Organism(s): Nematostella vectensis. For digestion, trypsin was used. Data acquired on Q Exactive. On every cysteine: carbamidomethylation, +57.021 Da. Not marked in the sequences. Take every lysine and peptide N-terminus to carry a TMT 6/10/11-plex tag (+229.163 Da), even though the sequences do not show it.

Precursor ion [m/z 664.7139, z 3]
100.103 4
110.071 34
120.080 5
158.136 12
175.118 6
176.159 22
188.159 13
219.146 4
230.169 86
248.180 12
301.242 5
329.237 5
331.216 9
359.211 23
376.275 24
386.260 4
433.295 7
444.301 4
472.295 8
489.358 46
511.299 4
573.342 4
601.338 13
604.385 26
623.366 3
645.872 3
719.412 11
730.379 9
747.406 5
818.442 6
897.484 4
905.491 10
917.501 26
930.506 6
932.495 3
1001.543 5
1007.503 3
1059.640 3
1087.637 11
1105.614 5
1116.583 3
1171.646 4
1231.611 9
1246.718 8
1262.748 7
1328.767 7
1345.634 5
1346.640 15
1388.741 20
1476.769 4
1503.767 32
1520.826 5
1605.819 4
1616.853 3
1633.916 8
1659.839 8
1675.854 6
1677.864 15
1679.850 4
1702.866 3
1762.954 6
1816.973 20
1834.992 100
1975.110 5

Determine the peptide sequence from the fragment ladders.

Precursor m/z = 664.7139, charge = 3+, neutral mass = 1991.120 Da.

From a start of water plus a proton (19.018), the y ions read from the C-terminal end:
y1 376.275: +357.257 = K(+229.16)
y2 489.358: +113.083 = L/I
y3 604.385: +115.027 = D
y4 719.412: +115.027 = D
y5 905.491: +186.079 = W
y6 1262.748: +357.257 = K(+229.16)
y8 1520.826: +258.078 = possibly E + E
y9 1633.916: +113.090 = L/I
From: last y ion; to: whole peptide (MH+); difference: 358.21 = E with the terminal +229.16

We read the b series from the N-terminus, starting from a proton (1.007):
b1 359.211: +358.204 = E with the terminal +229.16
b2 472.295: +113.084 = L/I
b3 601.338: +129.043 = E
b4 730.379: +129.041 = E
b5 1087.637: +357.258 = K(+229.16)
b7 1388.741: +301.104 = a gap (could be D + W, in either order)
b8 1503.767: +115.026 = D
b9 1616.853: +113.086 = L/I
From the last b ion to the whole peptide (MH+ - H2O): 357.26 = K(+229.16)

The peptide assignment is ELEEKWDDLK, for which the calculated mass is 1991.118 Da. The ladders do not distinguish L from I.

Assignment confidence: almost certain, 99%
Marked peaks:
intact tag 230.169
y2 489.358
b8 1503.767
y3 604.385
y1 376.275
b1 359.211
b7 1388.741
b3 601.338
y4 719.412
b5 1087.637
y5 905.491
a1 331.216
b4 730.379
b2 472.295
y9 1633.916
y6 1262.748
y8 1520.826
a2 444.301
a3 573.342
b9 1616.853
y6-17(2+) 623.366
a5 1059.640